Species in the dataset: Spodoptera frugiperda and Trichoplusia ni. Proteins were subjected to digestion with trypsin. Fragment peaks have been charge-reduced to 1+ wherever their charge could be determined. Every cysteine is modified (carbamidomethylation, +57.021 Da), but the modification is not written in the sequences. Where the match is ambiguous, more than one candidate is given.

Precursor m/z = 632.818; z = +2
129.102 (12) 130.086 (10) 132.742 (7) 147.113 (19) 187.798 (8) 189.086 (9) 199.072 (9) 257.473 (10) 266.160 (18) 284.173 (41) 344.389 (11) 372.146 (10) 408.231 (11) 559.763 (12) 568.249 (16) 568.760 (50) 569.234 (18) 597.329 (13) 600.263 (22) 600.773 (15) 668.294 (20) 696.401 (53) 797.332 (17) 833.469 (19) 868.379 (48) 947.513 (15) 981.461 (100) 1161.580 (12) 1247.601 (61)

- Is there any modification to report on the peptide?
  Modifications to report: none.

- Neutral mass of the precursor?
  That works out to 1263.621 Da: (m/z − 1.00728) × 2.

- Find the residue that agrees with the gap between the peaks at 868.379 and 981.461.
  The gap equals 113.082 and corresponds to leucine or isoleucine (L/I), which has a residue mass of 113.084.

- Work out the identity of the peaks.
  147.113 is y1 | 284.173 is y2 | 597.329 is y5 | 696.401 is y6 | 833.469 is y7 | 947.513 is y8 | 569.234 is b5 | 668.294 is b6 | 797.332 is b7 | 868.379 is b8 | 981.461 is b9 | 559.763 is b10++ | 129.102 is y1-H2O | 130.086 is y1-NH3 | 266.160 is y2-H2O | 408.231 is y7-H2O++ | 199.072 is b2-H2O | 189.086 is a2

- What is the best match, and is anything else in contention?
  DTTNHVEALHK
Probability correct: 99%

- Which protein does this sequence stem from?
  Tudor domain-containing protein 7 (LOC113496904, A0A7E5VUS5, Trichoplusia ni), residues 843 to 853.

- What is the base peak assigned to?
  You are looking at b9 at m/z 981.461, which corresponds to the first 9 residues (DTTNHVEAL), charge 1+.

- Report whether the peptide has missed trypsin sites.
  Missed sites: 0.